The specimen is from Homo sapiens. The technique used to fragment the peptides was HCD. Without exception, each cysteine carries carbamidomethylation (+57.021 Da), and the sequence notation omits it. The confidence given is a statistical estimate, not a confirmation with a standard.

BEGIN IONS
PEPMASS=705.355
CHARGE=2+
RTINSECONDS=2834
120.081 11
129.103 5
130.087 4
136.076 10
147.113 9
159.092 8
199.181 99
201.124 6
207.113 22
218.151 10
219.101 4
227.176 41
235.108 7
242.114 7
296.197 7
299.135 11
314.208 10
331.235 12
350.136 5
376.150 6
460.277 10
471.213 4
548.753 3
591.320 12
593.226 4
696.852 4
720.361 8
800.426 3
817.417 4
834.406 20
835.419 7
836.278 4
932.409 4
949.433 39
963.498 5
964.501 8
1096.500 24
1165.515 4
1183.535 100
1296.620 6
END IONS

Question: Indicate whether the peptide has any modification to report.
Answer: No, none to report.

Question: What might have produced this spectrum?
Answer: LLSFDNEMELAK, 99%

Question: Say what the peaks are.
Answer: {"imm. F": 120.08, "y1-H2O": 129.10, "y1-NH3": 130.09, "y1": 147.11, "a2": 199.18, "y2-NH3": 201.12, "internal SF-CO": 207.11, "y2": 218.15, "b2": 227.18, "internal SF": 235.11, "b3-H2O": 296.20, "b3": 314.21, "y3": 331.24, "internal SFD": 350.14, "y4": 460.28, "y9²⁺": 548.75, "y5": 591.32, "y6": 720.36, "y7": 834.41, "y8": 949.43, "y9": 1096.50, "y10-H2O": 1165.52, "y10": 1183.54, "y11": 1296.62}

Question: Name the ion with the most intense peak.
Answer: The ion y10 accounts for m/z 1183.535: the last 10 residues (SFDNEMELAK), charge 1+.

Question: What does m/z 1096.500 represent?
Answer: The annotation at m/z 1096.500 is y9, which stands for the last 9 residues (FDNEMELAK), charge 1+.